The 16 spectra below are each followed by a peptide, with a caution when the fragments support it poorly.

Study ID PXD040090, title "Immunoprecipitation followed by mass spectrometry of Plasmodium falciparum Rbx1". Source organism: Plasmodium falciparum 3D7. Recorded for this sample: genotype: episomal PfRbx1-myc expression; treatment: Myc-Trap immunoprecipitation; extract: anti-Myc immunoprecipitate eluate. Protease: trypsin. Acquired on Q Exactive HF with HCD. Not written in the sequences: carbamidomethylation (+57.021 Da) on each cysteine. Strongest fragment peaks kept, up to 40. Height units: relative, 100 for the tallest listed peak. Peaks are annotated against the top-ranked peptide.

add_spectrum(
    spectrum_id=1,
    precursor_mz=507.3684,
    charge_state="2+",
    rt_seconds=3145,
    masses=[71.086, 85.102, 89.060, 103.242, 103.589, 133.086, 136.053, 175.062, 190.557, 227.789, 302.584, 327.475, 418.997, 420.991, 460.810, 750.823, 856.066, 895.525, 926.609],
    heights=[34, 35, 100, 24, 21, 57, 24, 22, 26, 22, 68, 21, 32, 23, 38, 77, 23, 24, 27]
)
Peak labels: -
First choice: unknown
Observed mass: 1012.722 Da

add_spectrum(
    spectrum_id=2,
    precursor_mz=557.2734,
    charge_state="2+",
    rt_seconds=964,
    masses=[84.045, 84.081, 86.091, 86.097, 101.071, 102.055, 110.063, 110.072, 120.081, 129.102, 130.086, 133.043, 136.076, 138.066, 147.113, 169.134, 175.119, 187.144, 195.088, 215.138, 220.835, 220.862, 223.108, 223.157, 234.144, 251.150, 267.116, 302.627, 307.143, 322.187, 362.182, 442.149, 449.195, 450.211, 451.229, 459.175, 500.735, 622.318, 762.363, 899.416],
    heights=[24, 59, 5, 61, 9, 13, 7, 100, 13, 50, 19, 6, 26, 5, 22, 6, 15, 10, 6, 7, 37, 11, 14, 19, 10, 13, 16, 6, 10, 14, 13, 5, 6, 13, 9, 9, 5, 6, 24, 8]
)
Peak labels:
* 84.045 = immonium E-H2O
* 84.081 = immonium K-NH3
* 86.097 = immonium L/I
* 102.055 = immonium E
* 110.072 = immonium H
* 129.102 = y1-H2O
* 130.086 = y1-NH3
* 133.043 = immonium C(cam)
* 147.113 = y1
* 223.157 = a2
* 251.150 = b2
* 302.627 = y5-NH3^2
* 307.143 = y2
* 362.182 = b3-H2O
* 622.318 = b5
First choice: HLELENACK, leaning, 80%
Observed mass: 1112.532 Da

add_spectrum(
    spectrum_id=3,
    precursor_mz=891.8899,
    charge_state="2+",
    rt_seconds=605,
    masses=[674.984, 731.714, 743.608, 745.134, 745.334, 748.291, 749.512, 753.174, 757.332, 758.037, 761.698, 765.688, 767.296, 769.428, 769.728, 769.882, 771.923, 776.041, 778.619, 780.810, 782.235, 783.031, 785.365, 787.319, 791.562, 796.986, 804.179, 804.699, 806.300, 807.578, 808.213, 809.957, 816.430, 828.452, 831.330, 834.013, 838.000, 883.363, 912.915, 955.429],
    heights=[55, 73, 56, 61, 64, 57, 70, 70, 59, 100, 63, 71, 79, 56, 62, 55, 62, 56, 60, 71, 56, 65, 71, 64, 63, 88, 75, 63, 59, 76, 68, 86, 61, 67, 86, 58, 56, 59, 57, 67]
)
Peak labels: -
First choice: unknown
Observed mass: 1781.765 Da

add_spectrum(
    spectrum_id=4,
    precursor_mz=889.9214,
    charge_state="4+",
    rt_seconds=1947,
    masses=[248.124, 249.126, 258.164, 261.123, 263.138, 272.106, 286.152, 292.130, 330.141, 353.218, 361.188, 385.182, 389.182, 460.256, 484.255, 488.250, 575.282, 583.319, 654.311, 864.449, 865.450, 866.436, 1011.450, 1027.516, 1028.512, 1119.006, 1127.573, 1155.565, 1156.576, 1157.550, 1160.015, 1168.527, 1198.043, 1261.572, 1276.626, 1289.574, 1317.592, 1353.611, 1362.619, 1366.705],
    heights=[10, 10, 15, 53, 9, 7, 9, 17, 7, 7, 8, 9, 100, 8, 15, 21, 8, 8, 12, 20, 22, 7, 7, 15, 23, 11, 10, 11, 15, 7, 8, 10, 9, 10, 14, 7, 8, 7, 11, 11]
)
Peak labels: -
First choice: unassigned
Observed mass: 3555.656 Da

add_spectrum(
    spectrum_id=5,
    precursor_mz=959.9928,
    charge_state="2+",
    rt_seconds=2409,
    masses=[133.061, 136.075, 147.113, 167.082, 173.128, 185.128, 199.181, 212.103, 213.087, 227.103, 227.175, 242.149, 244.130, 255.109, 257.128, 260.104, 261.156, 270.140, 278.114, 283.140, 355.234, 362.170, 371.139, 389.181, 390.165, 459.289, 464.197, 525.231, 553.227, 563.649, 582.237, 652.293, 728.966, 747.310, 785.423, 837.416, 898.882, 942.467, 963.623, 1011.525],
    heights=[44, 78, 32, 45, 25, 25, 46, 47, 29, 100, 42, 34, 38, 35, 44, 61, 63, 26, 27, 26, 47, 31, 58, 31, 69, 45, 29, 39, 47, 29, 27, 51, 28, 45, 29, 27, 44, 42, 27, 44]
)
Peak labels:
* 136.075 = immonium Y
* 147.113 = y1
* 199.181 = a2
* 227.175 = b2
* 244.130 = y2-NH3
* 261.156 = y2
* 355.234 = b3
* 390.165 = int. PEY
* 459.289 = y4
* 553.227 = int. PEYY
* 652.293 = int. PEYYV
* 785.423 = y6
* 1011.525 = y8
First choice: LLQMQFFPEYYVVNK, fairly confident, 90%
Observed mass: 1917.971 Da
Order not shown by the fragments: M4-F7, P8-E9

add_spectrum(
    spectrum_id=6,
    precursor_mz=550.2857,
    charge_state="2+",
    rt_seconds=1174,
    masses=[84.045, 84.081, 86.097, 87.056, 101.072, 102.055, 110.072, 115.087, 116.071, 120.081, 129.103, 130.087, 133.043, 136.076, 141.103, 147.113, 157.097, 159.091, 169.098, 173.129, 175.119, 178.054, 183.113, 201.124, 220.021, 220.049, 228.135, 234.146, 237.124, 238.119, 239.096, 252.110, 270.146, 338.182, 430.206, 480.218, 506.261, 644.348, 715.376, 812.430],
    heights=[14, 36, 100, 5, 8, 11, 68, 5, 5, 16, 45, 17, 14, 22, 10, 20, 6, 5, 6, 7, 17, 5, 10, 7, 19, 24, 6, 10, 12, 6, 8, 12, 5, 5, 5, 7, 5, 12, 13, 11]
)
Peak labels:
* 84.081 = immonium K-NH3
* 86.097 = immonium L/I
* 87.056 = immonium N
* 110.072 = immonium H
* 129.103 = y1-H2O
* 130.087 = y1-NH3
* 133.043 = immonium C(cam)
* 147.113 = y1
* 234.146 = y2
* 252.110 = b2
* 480.218 = b4
First choice: HNIDLCISK, tentative, 50%
Observed mass: 1098.557 Da

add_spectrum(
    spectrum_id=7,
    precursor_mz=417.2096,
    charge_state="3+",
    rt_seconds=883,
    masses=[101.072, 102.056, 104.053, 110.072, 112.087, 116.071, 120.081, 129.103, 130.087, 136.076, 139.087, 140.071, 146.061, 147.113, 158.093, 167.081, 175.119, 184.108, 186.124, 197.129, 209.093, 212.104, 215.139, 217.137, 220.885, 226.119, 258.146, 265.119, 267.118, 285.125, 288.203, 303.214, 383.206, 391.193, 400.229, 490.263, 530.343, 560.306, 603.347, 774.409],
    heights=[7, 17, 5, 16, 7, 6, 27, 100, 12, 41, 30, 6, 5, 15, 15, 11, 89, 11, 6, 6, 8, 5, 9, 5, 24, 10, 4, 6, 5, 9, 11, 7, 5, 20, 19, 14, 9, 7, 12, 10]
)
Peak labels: -
First choice: no reliable match
Observed mass: 1248.607 Da

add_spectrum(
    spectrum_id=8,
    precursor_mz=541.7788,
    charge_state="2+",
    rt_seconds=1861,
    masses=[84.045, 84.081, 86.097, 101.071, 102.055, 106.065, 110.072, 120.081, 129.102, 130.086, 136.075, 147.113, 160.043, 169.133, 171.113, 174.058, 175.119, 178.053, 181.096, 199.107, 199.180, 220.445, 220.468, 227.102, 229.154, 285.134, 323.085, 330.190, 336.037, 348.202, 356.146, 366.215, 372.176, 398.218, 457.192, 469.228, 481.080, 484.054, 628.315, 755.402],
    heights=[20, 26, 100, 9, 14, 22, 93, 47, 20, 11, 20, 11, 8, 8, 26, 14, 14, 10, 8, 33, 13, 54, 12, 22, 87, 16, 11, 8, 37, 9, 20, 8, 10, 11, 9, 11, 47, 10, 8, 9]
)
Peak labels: -
First choice: no reliable match
Observed mass: 1081.543 Da

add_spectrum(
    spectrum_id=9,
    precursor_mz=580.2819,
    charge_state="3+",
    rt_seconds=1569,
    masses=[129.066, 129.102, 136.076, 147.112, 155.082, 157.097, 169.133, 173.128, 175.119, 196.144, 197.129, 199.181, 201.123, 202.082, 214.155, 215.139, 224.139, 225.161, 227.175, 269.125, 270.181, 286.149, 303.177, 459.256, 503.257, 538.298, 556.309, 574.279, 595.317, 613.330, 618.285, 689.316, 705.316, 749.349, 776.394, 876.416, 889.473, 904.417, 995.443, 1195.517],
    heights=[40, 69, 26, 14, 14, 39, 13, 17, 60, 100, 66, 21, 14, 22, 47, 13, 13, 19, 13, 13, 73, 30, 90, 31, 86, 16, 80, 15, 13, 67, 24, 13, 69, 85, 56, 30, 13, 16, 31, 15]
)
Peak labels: -
First choice: unknown
Observed mass: 1737.824 Da

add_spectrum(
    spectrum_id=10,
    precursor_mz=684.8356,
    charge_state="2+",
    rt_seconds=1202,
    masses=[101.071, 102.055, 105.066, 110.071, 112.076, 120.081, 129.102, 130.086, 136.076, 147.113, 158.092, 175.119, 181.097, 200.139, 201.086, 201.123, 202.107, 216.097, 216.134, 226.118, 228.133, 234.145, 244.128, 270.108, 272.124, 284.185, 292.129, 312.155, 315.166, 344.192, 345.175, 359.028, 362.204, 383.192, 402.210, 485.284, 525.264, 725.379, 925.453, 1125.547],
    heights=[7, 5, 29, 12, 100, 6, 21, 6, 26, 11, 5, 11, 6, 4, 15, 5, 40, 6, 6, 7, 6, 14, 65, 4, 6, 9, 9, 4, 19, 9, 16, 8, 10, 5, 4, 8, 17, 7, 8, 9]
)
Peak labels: -
First choice: no peptide assigned
Observed mass: 1367.657 Da

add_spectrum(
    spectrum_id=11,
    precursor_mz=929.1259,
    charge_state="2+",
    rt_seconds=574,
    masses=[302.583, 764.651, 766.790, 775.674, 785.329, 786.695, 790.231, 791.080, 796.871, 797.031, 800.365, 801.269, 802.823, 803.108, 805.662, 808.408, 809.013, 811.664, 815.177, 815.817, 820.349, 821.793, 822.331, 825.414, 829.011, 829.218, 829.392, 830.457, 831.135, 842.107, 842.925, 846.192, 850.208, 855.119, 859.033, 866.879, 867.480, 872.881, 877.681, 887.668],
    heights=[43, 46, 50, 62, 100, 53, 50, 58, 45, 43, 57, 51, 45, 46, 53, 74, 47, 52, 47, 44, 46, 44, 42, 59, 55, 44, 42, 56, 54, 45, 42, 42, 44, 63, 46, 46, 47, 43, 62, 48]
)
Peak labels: -
First choice: not identified
Observed mass: 1856.237 Da

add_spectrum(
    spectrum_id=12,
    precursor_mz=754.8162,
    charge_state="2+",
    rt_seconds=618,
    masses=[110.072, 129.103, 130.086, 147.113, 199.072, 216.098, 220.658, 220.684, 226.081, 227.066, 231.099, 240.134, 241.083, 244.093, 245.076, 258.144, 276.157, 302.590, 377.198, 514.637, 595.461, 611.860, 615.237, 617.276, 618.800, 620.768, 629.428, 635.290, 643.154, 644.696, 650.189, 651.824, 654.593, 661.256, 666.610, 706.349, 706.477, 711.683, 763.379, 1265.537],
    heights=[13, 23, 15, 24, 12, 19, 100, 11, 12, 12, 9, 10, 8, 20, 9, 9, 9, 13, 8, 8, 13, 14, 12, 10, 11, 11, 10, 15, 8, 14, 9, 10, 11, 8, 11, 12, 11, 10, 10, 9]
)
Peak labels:
* 129.103 = y1-H2O
* 130.086 = y1-NH3
* 147.113 = y1
* 216.098 = a2
* 226.081 = b2-H2O
* 227.066 = b2-NH3
* 244.093 = b2
* 258.144 = y2-H2O
* 276.157 = y2
* 377.198 = y3
* 617.276 = y5-H2O
* 635.290 = y5
* 763.379 = y6
* 1265.537 = y10
First choice: NEDEEEKEETEK, confident, 98%
Observed mass: 1507.618 Da
Order not shown by the fragments: N1-E2, D3-E6

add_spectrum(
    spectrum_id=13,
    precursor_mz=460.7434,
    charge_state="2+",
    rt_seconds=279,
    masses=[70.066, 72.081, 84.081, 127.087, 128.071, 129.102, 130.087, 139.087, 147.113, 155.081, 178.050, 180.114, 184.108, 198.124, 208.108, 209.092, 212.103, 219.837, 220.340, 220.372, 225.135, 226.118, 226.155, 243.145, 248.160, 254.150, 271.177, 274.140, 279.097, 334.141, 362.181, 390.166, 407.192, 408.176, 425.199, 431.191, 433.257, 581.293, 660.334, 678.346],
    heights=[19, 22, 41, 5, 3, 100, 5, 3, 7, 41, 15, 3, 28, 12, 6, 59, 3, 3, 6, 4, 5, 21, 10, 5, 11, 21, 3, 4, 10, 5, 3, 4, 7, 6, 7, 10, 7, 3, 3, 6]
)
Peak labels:
* 84.081 = immonium K-NH3
* 129.102 = y1-H2O
* 130.087 = y1-NH3
* 147.113 = y1
* 225.135 = b2-H2O
* 226.118 = b2-NH3
* 243.145 = b2
* 660.334 = b6
* 678.346 = y6
First choice: KNDSSKNK, tentative, 45%
Observed mass: 919.472 Da

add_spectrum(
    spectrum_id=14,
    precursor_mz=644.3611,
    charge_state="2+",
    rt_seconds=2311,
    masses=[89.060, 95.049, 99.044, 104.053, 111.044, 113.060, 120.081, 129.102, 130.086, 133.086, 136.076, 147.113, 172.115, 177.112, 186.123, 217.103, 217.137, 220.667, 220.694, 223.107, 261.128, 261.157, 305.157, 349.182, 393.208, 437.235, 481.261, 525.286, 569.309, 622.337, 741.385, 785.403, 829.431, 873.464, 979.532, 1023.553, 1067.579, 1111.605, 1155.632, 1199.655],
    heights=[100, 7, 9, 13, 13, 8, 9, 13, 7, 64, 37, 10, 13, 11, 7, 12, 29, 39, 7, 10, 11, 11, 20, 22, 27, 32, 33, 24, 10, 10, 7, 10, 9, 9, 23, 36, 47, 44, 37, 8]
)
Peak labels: -
First choice: none found
Observed mass: 1286.708 Da

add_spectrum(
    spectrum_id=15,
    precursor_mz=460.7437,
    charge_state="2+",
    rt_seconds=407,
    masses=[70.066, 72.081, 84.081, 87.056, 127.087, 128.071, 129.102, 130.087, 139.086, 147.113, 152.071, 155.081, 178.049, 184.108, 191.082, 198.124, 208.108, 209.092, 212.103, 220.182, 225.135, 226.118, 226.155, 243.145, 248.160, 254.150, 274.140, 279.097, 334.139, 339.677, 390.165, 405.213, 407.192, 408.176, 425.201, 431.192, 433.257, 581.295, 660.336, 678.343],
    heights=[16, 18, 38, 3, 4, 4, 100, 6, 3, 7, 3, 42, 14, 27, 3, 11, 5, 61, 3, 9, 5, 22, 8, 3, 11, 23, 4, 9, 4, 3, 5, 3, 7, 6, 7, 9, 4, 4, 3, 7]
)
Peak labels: -
First choice: unknown
Observed mass: 919.473 Da

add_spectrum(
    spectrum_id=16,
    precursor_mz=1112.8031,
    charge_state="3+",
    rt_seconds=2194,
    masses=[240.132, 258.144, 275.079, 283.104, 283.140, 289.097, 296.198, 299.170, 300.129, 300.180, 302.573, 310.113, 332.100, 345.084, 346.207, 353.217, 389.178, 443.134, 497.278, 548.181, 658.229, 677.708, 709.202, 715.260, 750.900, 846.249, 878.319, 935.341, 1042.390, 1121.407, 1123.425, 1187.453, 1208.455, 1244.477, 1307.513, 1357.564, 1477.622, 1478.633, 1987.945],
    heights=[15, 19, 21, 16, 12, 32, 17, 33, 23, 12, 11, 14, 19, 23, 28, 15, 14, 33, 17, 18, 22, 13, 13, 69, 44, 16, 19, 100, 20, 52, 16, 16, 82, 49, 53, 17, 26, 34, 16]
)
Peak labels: -
First choice: not identified
Observed mass: 3335.387 Da